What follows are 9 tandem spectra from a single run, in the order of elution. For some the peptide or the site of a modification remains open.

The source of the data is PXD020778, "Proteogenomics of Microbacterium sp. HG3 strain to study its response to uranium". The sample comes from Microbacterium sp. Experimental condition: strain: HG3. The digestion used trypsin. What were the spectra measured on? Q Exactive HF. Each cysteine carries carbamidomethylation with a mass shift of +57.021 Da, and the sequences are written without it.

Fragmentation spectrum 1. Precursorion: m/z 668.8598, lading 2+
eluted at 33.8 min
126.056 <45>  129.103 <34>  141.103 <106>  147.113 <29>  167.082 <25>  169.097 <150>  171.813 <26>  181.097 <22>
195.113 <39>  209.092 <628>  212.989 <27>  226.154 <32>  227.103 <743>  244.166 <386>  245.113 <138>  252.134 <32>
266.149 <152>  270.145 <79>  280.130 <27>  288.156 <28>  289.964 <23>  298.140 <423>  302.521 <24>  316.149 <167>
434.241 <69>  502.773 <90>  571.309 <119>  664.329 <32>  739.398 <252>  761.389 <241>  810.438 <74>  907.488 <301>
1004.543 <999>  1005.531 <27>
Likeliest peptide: unidentified

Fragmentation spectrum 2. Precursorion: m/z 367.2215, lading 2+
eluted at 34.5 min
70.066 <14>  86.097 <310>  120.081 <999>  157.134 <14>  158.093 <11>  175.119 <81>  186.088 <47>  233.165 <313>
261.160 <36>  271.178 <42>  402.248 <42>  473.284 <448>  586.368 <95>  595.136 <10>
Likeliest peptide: FIAGAVR - about even / FAIGAVR - less likely
The peaks leave doubt about the order of one residue pair.
Explained peaks (top candidate): Imm-L/I at 86.097 | Imm-F at 120.081 | y1-17 at 158.093 | y1 at 175.119 | a2 at 233.165 | b2 at 261.160 | y4 at 402.248 | y5 at 473.284 | y6 at 586.368

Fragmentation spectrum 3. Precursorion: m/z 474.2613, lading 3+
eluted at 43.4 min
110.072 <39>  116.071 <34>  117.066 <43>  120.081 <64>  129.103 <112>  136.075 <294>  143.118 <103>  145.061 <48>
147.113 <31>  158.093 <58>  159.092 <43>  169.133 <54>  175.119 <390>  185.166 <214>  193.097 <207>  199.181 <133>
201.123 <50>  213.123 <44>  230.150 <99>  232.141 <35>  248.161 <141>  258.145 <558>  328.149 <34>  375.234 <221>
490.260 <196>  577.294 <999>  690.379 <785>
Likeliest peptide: no peptide assigned
Some peaks fit a peptide that may have been co-isolated: SGLLSDVTR/2 at m/z 474.26, with b2 at 145.061 | y1 at 175.119 | b3 at 258.145 | y3 at 375.234 | y4 at 490.260 | y5 at 577.294 | y6 at 690.379

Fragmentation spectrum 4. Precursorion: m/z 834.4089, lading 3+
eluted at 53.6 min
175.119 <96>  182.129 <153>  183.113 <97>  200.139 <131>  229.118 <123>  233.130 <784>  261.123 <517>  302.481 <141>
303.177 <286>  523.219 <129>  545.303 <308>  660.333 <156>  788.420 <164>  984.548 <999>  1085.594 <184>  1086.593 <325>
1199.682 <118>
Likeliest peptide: KAPYFDGM[Oxidation]TM[Oxidation]ELTPVKDIEGAR - highly likely
Explained peaks: y1 at 175.119 | b2-18 at 182.129 | b2-17 at 183.113 | b2 at 200.139 | internal-DI at 229.118 | internal-PY-28 at 233.130 | internal-PY at 261.123 | y3 at 303.177 | internal-PYFD at 523.219 | y5 at 545.303 | y6 at 660.333 | y7 at 788.420 | y9 at 984.548 | y10 at 1085.594

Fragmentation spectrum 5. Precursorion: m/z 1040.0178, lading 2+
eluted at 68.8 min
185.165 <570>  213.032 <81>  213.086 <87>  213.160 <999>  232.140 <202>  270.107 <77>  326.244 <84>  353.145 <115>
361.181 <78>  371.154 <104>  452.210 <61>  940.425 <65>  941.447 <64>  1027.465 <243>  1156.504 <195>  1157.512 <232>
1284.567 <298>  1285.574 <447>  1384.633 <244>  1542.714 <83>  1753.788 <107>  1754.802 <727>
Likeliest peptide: LVLPDGTVQESYTSEVEGR - highly likely
Explained peaks: a2 at 185.165 | internal-PD at 213.086 | b2 at 213.160 | y2 at 232.140 | internal-PDG at 270.107 | b3 at 326.244 | y3 at 361.181 | internal-PDGT at 371.154 | y8 at 940.425 | y9 at 1027.465 | y10 at 1156.504 | y10 M+1 at 1157.512 | y11 at 1284.567 | y11 M+1 at 1285.574 | y16 at 1753.788

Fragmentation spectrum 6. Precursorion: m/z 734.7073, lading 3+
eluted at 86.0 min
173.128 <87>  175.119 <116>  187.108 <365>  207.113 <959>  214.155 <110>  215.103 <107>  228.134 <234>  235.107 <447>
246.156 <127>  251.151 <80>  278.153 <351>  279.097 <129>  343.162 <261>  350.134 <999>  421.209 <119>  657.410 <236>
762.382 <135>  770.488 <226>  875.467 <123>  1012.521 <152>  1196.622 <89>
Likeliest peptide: AYDVQIMGGAALHLGNIAEMK - highly likely
Explained peaks: internal-DV-28 at 187.108 | a2 at 207.113 | internal-DV at 215.103 | internal-VQ at 228.134 | b2 at 235.107 | internal-LH at 251.151 | y2 at 278.153 | internal-YD at 279.097 | internal-DVQ at 343.162 | b3 at 350.134 | y7 at 762.382 | y8 at 875.467 | y9 at 1012.521

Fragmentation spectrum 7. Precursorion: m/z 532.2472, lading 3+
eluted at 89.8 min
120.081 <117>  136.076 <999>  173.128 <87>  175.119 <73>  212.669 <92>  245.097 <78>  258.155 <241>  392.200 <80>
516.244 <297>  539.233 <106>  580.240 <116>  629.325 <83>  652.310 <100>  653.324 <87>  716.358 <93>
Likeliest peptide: M[Oxidation]PFFLYSLEEM[Oxidation]R - highly likely
Explained peaks: Imm-F at 120.081 | Imm-Y at 136.076 | y1 at 175.119 | b2 at 245.097 | y2-64 at 258.155 | internal-PFF at 392.200 | y4-64 at 516.244 | b4 at 539.233 | y4 at 580.240 | y5-64 at 629.325 | y6-64 at 716.358

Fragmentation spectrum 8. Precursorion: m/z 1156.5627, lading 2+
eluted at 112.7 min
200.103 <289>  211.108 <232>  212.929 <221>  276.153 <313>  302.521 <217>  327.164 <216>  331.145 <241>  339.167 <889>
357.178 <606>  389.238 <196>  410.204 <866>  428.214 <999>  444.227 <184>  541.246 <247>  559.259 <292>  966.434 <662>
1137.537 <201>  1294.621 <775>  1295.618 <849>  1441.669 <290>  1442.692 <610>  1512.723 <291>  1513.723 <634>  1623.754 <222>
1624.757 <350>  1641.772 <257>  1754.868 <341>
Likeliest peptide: EVQAMIQAFGTGIGEEFDIEK - highly likely
Explained peaks: internal-QA at 200.103 | b2-18 at 211.108 | y2 at 276.153 | internal-QAM at 331.145 | b3-18 at 339.167 | b3 at 357.178 | y3 at 389.238 | b4-18 at 410.204 | b4 at 428.214 | internal-QAMI at 444.227 | b5-18 at 541.246 | b5 at 559.259 | y8 at 966.434 | y12 at 1294.621 | y12 M+1 at 1295.618 | y13 at 1441.669 | y14 at 1512.723 | y15-17 at 1623.754 | y15-17 M+1 at 1624.757

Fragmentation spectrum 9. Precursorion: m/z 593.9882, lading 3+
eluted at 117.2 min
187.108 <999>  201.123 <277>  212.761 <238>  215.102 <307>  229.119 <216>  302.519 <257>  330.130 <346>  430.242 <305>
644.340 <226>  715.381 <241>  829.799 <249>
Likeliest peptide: DVDLLADIPLAVDGTPR - highly likely
Explained peaks: a2 at 187.108 | internal-DL-28 at 201.123 | b2 at 215.102 | internal-DL at 229.119 | b3 at 330.130 | y4 at 430.242 | y6 at 644.340 | y7 at 715.381